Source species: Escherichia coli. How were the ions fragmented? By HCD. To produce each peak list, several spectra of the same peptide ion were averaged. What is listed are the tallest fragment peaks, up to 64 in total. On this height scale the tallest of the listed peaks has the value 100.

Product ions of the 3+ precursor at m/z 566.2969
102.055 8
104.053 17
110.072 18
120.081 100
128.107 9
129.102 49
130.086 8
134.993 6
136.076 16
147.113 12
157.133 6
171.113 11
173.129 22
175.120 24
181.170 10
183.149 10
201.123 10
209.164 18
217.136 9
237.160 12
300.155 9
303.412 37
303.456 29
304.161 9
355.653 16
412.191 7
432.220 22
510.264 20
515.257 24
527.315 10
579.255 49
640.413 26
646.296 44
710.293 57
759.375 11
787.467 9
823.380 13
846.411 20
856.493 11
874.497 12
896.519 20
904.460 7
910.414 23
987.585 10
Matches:
* VKAVELFSLMM[Oxidation]QER (good, 95%)
PTMs: oxidation on M11
Matched intensity: 66%
From protein: Ribonucleoside-diphosphate reductase 1 subunit alpha (nrdA, P00452)
Protein's organism: Escherichia coli
Residues whose order the peaks leave open: V1-E5
Annotation: 102.055 [immonium E], 104.053 [immonium M], 120.081 [immonium F], 171.113 [AV internal], 173.129 [SL-CO internal], 175.120 [y1], 201.123 [SL internal], 300.155 [AVE internal], 304.161 [y2], 355.653 [y5++], 412.191 [y6++], 432.220 [y3], 515.257 [y4-CH4SO], 527.315 [b5], 579.255 [y4], 640.413 [b6], 646.296 [y5-CH4SO], 710.293 [y5], 759.375 [y6-CH4SO], 787.467 [b7], 823.380 [y6], 846.411 [y7-CH4SO], 856.493 [b8-H2O], 874.497 [b8], 910.414 [y7], 987.585 [b9]